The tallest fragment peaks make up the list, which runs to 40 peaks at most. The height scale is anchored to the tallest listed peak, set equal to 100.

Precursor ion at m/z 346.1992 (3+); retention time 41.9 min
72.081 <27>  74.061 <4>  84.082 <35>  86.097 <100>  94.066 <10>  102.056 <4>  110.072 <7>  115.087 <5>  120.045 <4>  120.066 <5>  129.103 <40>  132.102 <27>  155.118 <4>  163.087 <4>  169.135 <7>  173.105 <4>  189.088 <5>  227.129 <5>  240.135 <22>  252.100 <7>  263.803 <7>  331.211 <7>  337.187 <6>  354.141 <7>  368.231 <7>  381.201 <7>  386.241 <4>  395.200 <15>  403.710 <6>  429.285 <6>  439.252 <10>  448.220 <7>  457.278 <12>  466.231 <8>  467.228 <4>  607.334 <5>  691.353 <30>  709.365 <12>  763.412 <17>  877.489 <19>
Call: SEHLKNPVI
Probability: 0.99
PTMs: none; Molecular formula: C46H77N13O14; Share of listed intensity explained: 53%; Cleavages seen: 5 of 8; Taxon: Homo sapiens; Residues whose order the peaks leave open: S1-H3, K5-N6
Fragment assignments:
132.102 → y1+
354.141 → b3+
467.228 → b4+
709.365 → b6+
403.710 → b7++
691.353 → b6-H2O+
395.200 → b7-NH3++
189.088 → a2+
72.081 → imm. V
84.082 → imm. K-NH3
86.097 → imm. L/I
102.056 → imm. E
110.072 → imm. H

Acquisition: The sample material stems from Homo sapiens. Sample conditions: extract: MHC class I immunoprecipitated peptides. Measurement was carried out with no protease digestion. Recorded on orbitrap.